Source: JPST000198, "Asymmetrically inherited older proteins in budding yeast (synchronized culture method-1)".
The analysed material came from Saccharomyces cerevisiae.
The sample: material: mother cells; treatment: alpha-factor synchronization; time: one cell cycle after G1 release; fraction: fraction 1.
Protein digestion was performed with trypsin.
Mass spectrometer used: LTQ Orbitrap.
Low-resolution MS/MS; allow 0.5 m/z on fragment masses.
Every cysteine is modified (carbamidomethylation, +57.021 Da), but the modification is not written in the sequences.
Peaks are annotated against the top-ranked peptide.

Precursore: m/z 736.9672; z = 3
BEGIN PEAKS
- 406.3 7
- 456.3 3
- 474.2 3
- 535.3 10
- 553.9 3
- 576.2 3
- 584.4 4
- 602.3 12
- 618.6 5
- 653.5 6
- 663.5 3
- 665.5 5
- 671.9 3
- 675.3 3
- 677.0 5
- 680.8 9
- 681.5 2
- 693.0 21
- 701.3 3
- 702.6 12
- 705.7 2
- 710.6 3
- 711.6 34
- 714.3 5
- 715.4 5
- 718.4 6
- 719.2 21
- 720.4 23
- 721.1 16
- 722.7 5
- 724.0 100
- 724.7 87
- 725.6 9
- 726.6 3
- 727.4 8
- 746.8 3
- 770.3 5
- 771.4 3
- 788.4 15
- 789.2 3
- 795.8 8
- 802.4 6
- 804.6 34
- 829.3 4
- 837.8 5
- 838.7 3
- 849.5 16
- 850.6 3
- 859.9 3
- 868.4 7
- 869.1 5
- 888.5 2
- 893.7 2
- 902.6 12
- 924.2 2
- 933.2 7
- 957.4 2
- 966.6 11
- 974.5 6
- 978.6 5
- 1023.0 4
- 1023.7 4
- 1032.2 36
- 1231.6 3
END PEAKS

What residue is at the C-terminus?
Lysine [K].

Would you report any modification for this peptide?
No modification to report.

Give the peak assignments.
406.3 = y3; 456.3 = b4-H2O; 474.2 = b4; 535.3 = y4; 553.9 = y9 2+; 584.4 = b5-H2O; 602.3 = b5; 680.8 = b12 2+; 702.6 = y12-H2O 2+; 711.6 = y12 2+; 720.4 = y6; 770.3 = b7-H2O; 788.4 = b7; 789.2 = b7 13C; 804.6 = y14 2+; 849.5 = y7; 850.6 = y7 13C; 868.4 = y15 2+; 902.6 = b16 2+; 966.6 = b17 2+; 974.5 = b9; 978.6 = y8; 1032.2 = b18 2+; 1231.6 = b11

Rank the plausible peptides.
ESQEQGEGEEQEEGQEQMK, 99%

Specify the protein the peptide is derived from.
Ubiquitin carboxyl-terminal hydrolase 1 (UBP1, P25037), residues 775 to 793.

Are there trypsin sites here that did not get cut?
None present.